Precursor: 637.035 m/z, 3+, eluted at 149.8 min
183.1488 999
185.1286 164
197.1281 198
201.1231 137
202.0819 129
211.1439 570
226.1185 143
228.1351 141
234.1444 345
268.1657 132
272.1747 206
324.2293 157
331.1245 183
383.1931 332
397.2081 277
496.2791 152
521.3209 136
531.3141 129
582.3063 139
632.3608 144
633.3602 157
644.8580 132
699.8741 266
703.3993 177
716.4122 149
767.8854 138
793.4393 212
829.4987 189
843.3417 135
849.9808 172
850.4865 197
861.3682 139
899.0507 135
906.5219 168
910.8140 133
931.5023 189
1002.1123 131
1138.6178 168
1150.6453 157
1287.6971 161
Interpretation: PLLAVQHNLADKLVYSK - 99%
Elemental formula: C88H145N23O24
Calculated monoisotopic mass: 1908.0833 Da
Share of listed intensity explained: 51%
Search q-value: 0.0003
Source protein: Long-chain-fatty-acid--CoA ligase, putative (CT1156, Q8KD98)
Taxon: Chlorobaculum tepidum
Stretches of unproven order: A4-Q6, N8-L13, S16-K17
Fragment matches:
183.1488 999 a2
185.1286 164 internal LA
197.1281 198 ?
201.1231 137 ?
202.0819 129 ?
211.1439 570 b2
226.1185 143 ?
228.1351 141 internal VQ
234.1444 345 y2
268.1657 132 ?
272.1747 206 ?
324.2293 157 b3
331.1245 183 ?
383.1931 332 ?
397.2081 277 y3
496.2791 152 y4
521.3209 136 ?
531.3141 129 ?
582.3063 139 ?
632.3608 144 ?
633.3602 157 ?
644.8580 132 ?
699.8741 266 y12-NH3^2
703.3993 177 ?
716.4122 149 ?
767.8854 138 ?
793.4393 212 y14^2
829.4987 189 ?
843.3417 135 ?
849.9808 172 y15^2
850.4865 197 y15^2+i
861.3682 139 ?
899.0507 135 ?
906.5219 168 y16^2
910.8140 133 ?
931.5023 189 ?
1002.1123 131 ?
1138.6178 168 ?
1150.6453 157 y10
1287.6971 161 y11

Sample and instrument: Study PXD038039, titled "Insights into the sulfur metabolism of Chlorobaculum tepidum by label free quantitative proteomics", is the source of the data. In terms of species, the sample is from Chlorobaculum tepidum TLS. Experimental condition: material: whole cell lysate; time: 40 hours post incubation. Enzyme: trypsin. The fragmentation method was HCD.